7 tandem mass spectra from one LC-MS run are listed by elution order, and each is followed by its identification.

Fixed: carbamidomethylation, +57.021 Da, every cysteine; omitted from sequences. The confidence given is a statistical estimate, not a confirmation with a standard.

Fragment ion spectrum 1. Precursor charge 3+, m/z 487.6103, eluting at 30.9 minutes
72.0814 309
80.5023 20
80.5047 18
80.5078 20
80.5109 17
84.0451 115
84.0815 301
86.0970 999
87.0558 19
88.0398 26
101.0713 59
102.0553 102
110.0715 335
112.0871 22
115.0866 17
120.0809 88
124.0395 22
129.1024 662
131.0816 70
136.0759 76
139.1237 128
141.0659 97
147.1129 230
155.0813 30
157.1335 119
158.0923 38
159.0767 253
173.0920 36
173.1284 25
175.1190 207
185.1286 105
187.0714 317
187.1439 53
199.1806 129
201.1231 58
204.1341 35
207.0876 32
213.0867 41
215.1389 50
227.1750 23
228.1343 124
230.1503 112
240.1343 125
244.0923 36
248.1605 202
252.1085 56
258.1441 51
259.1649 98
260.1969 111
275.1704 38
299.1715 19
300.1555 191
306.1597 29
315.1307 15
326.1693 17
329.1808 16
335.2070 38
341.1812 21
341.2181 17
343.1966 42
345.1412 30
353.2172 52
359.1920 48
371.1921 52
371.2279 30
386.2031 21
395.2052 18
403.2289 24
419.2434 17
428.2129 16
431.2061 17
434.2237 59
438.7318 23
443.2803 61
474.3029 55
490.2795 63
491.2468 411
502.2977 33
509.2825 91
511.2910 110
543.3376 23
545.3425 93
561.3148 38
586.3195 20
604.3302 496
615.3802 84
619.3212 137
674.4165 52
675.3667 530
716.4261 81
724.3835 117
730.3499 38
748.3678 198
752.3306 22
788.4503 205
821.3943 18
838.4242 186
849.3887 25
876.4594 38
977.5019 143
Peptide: EKLITKEEAIMR
Posterior probability: 99%
Ion assignments: 175.1190 = y1, 306.1597 = y2, 419.2434 = y3, 490.2795 = y4, 619.3212 = y5, 748.3678 = y6, 876.4594 = y7, 438.7318 = y7(2+), 977.5019 = y8, 258.1441 = b2, 371.2279 = b3, 158.0923 = y1-NH3, 730.3499 = y6-H2O, 240.1343 = b2-H2O, 353.2172 = b3-H2O, 102.0553 = a1, 230.1503 = a2, 341.1812 = int. TKE-H2O, 359.1920 = int. TKE, 84.0451 = imm E-H2O, 84.0815 = imm K-NH3, 86.0970 = imm L/I, 112.0871 = imm R-NH3
Likely interfering peptide: GELALGGETK (2+, m/z 487.76): 147.1129 = y1, 187.0714 = b2, 248.1605 = y2, 300.1555 = b3, 371.1921 = b4, 434.2237 = y4, 491.2468 = y5, 604.3302 = y6, 675.3667 = y7, 788.4503 = y8

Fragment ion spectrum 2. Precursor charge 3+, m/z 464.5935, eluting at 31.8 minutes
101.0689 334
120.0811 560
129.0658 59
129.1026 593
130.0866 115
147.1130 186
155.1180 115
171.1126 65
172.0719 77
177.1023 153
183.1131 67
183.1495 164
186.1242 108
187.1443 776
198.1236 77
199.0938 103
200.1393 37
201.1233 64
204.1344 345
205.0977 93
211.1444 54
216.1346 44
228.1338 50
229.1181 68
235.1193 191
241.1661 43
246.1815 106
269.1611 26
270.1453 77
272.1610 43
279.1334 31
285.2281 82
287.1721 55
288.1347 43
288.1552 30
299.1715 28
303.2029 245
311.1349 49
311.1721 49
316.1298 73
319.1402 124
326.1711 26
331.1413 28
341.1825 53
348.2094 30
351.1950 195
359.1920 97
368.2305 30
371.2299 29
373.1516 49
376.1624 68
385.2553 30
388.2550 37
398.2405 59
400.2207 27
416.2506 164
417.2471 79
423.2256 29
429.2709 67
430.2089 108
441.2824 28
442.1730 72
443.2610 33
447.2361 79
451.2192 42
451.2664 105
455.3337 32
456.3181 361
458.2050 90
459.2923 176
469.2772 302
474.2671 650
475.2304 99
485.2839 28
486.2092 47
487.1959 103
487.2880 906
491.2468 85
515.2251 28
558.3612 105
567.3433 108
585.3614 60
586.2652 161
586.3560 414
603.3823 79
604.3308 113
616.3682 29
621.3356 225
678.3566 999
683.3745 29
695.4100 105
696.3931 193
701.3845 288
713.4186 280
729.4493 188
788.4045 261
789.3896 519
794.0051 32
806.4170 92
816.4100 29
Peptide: KSTVAVQGFGNVGK
Posterior probability: 99%
Ion assignments: 147.1130 = y1, 204.1344 = y2, 303.2029 = y3, 417.2471 = y4, 474.2671 = y5, 621.3356 = y6, 311.1721 = y6(2+), 678.3566 = y7, 806.4170 = y8, 216.1346 = b2, 416.2506 = b4, 487.2880 = b5, 586.3560 = b6, 129.1026 = y1-H2O, 130.0866 = y1-NH3, 186.1242 = y2-H2O, 400.2207 = y4-NH3, 789.3896 = y8-NH3, 198.1236 = b2-H2O, 299.1715 = b3-H2O, 398.2405 = b4-H2O, 469.2772 = b5-H2O, 388.2550 = a4, 459.2923 = a5, 558.3612 = a6, 171.1126 = int. VA, 172.0719 = int. GN, 177.1023 = int. GF-CO, 183.1131 = int. TV-H2O, 200.1393 = int. VQ-CO, 201.1233 = int. TV, 205.0977 = int. GF, 228.1338 = int. VQ, 270.1453 = int. STV-H2O, 272.1610 = int. TVA, 288.1552 = int. STV, 319.1402 = int. FGN, 359.1920 = int. STVA, 371.2299 = int. TVAV, 376.1624 = int. GFGN, 120.0811 = imm F
Likely interfering peptide: IDPLDTQK (2+, m/z 465.25): 229.1181 = b2, 326.1711 = b3, 491.2468 = y4, 604.3308 = y5, 701.3845 = y6, 816.4100 = y7

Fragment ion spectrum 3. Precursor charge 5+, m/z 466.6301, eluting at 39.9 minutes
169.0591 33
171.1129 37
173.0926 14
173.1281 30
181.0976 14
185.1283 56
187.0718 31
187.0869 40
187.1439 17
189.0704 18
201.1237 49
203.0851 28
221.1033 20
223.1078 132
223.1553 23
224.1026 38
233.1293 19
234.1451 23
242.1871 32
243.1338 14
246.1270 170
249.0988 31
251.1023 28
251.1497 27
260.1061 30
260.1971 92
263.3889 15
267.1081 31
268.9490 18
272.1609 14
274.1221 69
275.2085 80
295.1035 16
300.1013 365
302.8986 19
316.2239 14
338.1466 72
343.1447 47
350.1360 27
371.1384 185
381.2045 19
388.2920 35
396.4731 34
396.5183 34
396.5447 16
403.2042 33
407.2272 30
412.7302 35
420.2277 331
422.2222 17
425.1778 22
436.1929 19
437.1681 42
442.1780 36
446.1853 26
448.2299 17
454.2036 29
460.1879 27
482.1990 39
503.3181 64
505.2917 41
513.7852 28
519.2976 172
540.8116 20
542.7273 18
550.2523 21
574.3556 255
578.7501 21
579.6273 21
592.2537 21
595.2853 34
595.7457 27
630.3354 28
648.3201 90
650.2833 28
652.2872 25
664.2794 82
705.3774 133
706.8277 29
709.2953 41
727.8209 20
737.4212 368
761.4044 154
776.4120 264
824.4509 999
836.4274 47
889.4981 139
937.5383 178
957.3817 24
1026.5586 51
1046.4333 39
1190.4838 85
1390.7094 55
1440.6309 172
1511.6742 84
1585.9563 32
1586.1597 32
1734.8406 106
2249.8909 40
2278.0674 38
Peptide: IGSAEHPM[Oxidation]TPEHHIAWVCLK
Posterior probability: 90%
Ion assignments: 260.1971 = y2, 420.2277 = y3, 519.2976 = y4, 705.3774 = y5, 776.4120 = y6, 889.4981 = y7, 1026.5586 = y8, 513.7852 = y8(2+), 1734.8406 = y14, 171.1129 = b2, 595.2853 = b6, 652.2872 = b12(2+), 1440.6309 = b13, 242.1871 = y2-H2O, 403.2042 = y3-NH3, 338.1466 = int. AEH, 425.1778 = int. SAEH, 446.1853 = int. WVC, 709.2953 = int. PM[Oxidation]TPEH
Likely interfering peptide: EGMAAISYADIKK (3+, m/z 466.24): 187.0718 = b2, 275.2085 = y2, 388.2920 = y3, 460.1879 = b5, 503.3181 = y4, 574.3556 = y5, 737.4212 = y6, 824.4509 = y7, 937.5383 = y8

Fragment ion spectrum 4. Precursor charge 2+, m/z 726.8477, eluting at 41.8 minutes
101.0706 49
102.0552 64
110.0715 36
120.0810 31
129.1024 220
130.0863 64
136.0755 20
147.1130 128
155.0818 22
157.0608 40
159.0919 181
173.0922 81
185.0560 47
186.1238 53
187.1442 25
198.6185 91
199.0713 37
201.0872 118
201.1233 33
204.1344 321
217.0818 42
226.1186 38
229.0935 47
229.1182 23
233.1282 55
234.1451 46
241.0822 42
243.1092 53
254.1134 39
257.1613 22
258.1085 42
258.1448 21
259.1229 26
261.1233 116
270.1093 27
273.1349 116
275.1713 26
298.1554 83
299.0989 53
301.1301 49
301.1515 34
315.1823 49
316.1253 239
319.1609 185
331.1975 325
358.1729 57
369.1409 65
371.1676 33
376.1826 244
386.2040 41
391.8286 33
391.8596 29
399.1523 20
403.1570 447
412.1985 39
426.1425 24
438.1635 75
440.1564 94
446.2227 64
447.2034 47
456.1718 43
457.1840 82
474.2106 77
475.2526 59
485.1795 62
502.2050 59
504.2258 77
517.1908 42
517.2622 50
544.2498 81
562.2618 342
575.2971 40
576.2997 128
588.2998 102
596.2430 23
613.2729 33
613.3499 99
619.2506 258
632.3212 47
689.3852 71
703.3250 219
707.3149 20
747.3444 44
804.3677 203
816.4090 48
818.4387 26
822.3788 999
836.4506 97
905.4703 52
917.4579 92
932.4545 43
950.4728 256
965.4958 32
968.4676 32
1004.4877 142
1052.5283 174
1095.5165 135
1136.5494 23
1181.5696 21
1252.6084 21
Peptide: EAAESEFLTAEQK
Posterior probability: 90%
Ion assignments: 147.1130 = y1, 275.1713 = y2, 475.2526 = y4, 576.2997 = y5, 689.3852 = y6, 836.4506 = y7, 965.4958 = y8, 1052.5283 = y9, 1181.5696 = y10, 1252.6084 = y11, 201.0872 = b2, 129.1024 = y1-H2O, 130.0863 = y1-NH3, 257.1613 = y2-H2O, 258.1448 = y2-NH3, 386.2040 = y3-H2O, 818.4387 = y7-H2O, 254.1134 = b3-H2O, 102.0552 = a1, 173.0922 = a2, 101.0706 = imm Q, 120.0810 = imm F

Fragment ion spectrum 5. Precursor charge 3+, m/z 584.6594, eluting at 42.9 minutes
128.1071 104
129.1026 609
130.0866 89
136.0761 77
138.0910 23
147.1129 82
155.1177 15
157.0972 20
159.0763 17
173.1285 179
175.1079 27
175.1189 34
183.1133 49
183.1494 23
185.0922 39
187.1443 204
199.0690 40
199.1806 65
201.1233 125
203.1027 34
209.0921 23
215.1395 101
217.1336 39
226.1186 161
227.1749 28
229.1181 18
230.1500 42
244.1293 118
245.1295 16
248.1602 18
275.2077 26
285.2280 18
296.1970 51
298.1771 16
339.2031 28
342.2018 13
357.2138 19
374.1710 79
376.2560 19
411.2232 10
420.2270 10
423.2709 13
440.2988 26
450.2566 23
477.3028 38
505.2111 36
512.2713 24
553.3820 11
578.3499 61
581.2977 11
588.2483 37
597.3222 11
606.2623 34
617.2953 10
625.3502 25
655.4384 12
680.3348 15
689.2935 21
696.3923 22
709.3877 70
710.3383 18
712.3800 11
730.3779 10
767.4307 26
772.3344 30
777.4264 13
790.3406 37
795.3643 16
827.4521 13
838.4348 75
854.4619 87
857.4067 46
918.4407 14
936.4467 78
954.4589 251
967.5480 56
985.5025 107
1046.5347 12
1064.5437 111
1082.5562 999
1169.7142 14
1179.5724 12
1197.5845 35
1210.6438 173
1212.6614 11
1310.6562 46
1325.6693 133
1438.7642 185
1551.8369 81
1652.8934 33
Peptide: VTILDKPFEMTTTKK
Posterior probability: 99%
Ion assignments: 147.1129 = y1, 275.2077 = y2, 376.2560 = y3, 477.3028 = y4, 578.3499 = y5, 709.3877 = y6, 838.4348 = y7, 985.5025 = y8, 1082.5562 = y9, 1210.6438 = y10, 1325.6693 = y11, 1438.7642 = y12, 1551.8369 = y13, 1652.8934 = y14, 201.1233 = b2, 129.1026 = y1-H2O, 130.0866 = y1-NH3, 230.1500 = y4-H2O(2+), 1064.5437 = y9-H2O, 183.1133 = b2-H2O, 296.1970 = b3-H2O, 730.3779 = b13-H2O(2+), 173.1285 = a2, 175.1079 = int. TT-CO, 185.0922 = int. TT-H2O, 187.1443 = int. TI-CO, 199.1806 = int. IL-CO, 203.1027 = int. TT, 215.1395 = int. TI, 217.1336 = int. PF-CO, 227.1749 = int. IL, 229.1181 = int. LD, 244.1293 = int. DK, 245.1295 = int. PF, 342.2018 = int. ILD, 357.2138 = int. LDK, 374.1710 = int. PFE, 505.2111 = int. PFEM, 606.2623 = int. PFEMT

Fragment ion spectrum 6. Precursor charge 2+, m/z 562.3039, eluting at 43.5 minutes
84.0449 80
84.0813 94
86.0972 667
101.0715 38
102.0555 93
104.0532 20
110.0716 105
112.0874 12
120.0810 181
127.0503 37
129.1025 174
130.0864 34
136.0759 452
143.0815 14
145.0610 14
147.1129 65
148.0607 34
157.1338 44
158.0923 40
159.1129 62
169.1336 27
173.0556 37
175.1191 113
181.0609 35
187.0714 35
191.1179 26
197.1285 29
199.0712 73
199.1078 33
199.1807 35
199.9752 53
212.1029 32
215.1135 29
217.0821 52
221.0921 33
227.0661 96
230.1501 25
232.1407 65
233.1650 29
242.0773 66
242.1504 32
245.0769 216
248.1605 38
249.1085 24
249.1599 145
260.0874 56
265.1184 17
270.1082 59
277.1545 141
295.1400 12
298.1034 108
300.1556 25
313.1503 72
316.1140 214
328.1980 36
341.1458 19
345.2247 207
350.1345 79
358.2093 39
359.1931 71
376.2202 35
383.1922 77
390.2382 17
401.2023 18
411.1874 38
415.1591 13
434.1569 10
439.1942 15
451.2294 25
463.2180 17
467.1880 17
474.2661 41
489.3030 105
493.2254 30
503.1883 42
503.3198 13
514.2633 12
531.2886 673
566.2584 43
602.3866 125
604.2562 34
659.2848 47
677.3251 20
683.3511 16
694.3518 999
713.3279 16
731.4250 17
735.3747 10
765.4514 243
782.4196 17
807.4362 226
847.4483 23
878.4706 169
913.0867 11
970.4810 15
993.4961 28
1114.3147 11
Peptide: GDSVYLLQTK
Posterior probability: 99%
Ion assignments: 147.1129 = y1, 248.1605 = y2, 376.2202 = y3, 489.3030 = y4, 602.3866 = y5, 765.4514 = y6, 173.0556 = b2, 260.0874 = b3, 129.1025 = y1-H2O, 130.0864 = y1-NH3, 230.1501 = y2-H2O, 358.2093 = y3-H2O, 359.1931 = y3-NH3, 242.0773 = b3-H2O, 341.1458 = b4-H2O, 145.0610 = a2, 390.2382 = int. YLL, 84.0449 = imm Q-NH3, 84.0813 = imm K-NH3, 86.0972 = imm L/I, 101.0715 = imm Q, 136.0759 = imm Y
Likely interfering peptide: EDALYGEIGR (2+, m/z 561.77): 175.1191 = y1, 232.1407 = y2, 245.0769 = b2, 316.1140 = b3, 345.2247 = y3, 474.2661 = y4, 531.2886 = y5, 694.3518 = y6, 807.4362 = y7, 878.4706 = y8, 993.4961 = y9

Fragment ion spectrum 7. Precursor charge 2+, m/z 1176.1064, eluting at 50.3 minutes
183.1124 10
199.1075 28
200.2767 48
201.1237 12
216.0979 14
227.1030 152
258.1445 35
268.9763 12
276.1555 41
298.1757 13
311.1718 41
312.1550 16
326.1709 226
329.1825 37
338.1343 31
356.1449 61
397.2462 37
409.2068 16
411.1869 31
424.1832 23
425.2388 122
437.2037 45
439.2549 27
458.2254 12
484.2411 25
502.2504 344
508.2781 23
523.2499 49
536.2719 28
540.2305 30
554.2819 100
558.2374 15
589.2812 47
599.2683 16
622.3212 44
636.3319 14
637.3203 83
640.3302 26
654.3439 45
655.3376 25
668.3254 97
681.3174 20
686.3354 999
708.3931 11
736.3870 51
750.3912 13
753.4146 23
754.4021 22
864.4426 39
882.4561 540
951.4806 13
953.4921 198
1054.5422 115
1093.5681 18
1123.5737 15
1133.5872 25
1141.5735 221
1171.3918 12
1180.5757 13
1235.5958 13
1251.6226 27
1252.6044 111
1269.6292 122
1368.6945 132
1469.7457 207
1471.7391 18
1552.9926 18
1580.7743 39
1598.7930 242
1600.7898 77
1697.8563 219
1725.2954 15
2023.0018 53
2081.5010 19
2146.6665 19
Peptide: ISQPEVVETVQSTAPVPSPEEK
Posterior probability: 99%
Ion assignments: 276.1555 = y2, 502.2504 = y4, 589.2812 = y5, 686.3354 = y6, 953.4921 = y9, 1054.5422 = y10, 1141.5735 = y11, 1269.6292 = y12, 1368.6945 = y13, 1598.7930 = y15, 1697.8563 = y16, 201.1237 = b2, 329.1825 = b3, 654.3439 = b6, 753.4146 = b7, 882.4561 = b8, 1469.7457 = b14, 258.1445 = y2-H2O, 484.2411 = y4-H2O, 668.3254 = y6-H2O, 1251.6226 = y12-H2O, 1252.6044 = y12-NH3, 1580.7743 = y15-H2O, 183.1124 = b2-H2O, 311.1718 = b3-H2O, 312.1550 = b3-NH3, 409.2068 = b4-NH3, 636.3319 = b6-H2O, 637.3203 = b6-NH3, 736.3870 = b7-NH3, 864.4426 = b8-H2O, 199.1075 = int. PE-CO, 216.0979 = int. SQ, 227.1030 = int. PE, 326.1709 = int. PEV, 338.1343 = int. PEE-H2O, 356.1449 = int. PEE, 411.1869 = int. PSPE, 425.2388 = int. PEVV, 458.2254 = int. ETVQ, 540.2305 = int. PSPEE, 554.2819 = int. PEVVE

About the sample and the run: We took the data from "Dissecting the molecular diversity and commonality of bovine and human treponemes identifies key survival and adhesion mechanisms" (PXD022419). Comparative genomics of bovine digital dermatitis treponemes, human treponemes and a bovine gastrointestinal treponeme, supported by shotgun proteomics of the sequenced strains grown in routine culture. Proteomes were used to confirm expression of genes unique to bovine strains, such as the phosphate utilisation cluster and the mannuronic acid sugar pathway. Conditions of this sample: organism: Treponema phagedenis; material: cell pellet. Protease for the digest: trypsin. Spectra from Q Exactive.